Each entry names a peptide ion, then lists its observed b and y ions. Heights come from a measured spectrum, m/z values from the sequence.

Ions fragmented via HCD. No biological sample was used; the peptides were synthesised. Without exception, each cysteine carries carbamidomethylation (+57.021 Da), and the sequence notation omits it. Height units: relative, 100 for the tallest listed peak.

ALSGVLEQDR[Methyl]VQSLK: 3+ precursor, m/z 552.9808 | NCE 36
147.113	32	y1
185.128	43	b2
260.197	12	y2
272.160	5	b3
329.182	2	b4
347.229	20	y3
372.740	2	y6 2+
428.250	1	b5
475.287	6	y4
494.283	8	y8 2+
558.804	21	y9 2+
574.356	4	y5
615.346	55	y10 2+
664.880	12	y11 2+
693.391	28	y12 2+
736.907	100	y13 2+
744.473	12	y6
793.449	3	y14 2+
859.500	10	y7
987.558	26	y8
1083.579	8	b10
1116.601	35	y9
1229.685	22	y10

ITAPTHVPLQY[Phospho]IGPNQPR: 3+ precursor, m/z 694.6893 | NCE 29
175.119	2	y1
215.139	23	b2
272.172	10	y2
306.167	10	y5 2+
334.677	7	y6 2+
391.219	3	y7 2+
400.230	3	y3
514.273	2	y4
529.803	6	b10 2+
611.326	36	y5
621.336	2	b6
651.318	21	b11 2+
668.347	100	y6
681.832	9	y11 2+
720.404	12	b7
781.432	20	y7
799.896	9	y13 2+
817.457	2	b8
850.419	2	y14 2+
898.946	24	y15 2+
930.541	7	b9
934.464	38	y16 2+
984.988	25	y17 2+
1024.461	21	y8
1058.599	7	b10
1301.629	9	b11
1362.657	43	y11
1461.725	2	y12
1471.734	2	b13

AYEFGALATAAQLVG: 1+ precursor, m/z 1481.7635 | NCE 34
235.108	45	b2
364.150	51	b3
568.240	31	b5
639.277	100	b6
752.361	69	b7
823.398	61	b8
924.446	22	b9
1066.520	30	b11

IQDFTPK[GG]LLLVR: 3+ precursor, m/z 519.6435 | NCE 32
175.119	12	y1
242.150	17	b2
274.187	10	y2
357.177	10	b3
387.271	31	y3
428.292	2	y6 2+
476.819	100	y7 2+
500.355	49	y4
504.245	3	b4
527.343	15	y8 2+
605.293	8	b5
613.440	52	y5
658.390	2	y10 2+
702.346	2	b6
855.577	10	y6
944.484	2	b7
952.630	40	y7
1053.678	7	y8
1200.746	2	y9

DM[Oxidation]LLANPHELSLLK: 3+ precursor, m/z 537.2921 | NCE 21
147.113	5	y1
260.197	2	y2
263.070	100	b2
376.154	34	b3
420.253	4	y7 2+
454.718	1	b8 2+
468.779	19	y8 2+
489.238	9	b4
525.801	16	y9 2+
560.275	2	b5
561.319	57	y10 2+
617.861	65	y11 2+
674.403	92	y12 2+
702.440	2	y6
936.551	3	y8

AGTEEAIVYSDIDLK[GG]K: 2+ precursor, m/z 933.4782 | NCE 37
129.066	4	b2
147.113	10	y1
230.114	21	b3
359.156	12	b4
389.251	100	y2
488.199	16	b5
502.335	54	y3
559.236	28	b6
617.362	44	y4
672.320	8	b7
730.446	24	y5
845.473	13	y6
932.505	30	y7
1095.568	36	y8
1194.636	38	y9
1307.721	10	y10
1378.758	7	y11

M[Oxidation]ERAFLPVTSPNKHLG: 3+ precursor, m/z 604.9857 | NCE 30
189.123	12	y2
326.150	4	b5 2+
326.182	11	y3
333.190	14	y6 2+
376.706	11	y7 2+
382.692	16	b6 2+
427.230	14	y8 2+
431.218	43	b7 2+
454.277	2	y4
480.752	4	b8 2+
525.291	27	y10 2+
531.276	5	b9 2+
568.320	4	y5
651.292	29	b5
655.367	4	y12 2+
665.373	34	y6
752.405	16	y7
764.376	100	b6
812.917	9	b14 2+
853.453	38	y8
952.521	5	y9
960.497	12	b8
1049.574	9	y10
1061.545	4	b9
1148.577	2	b10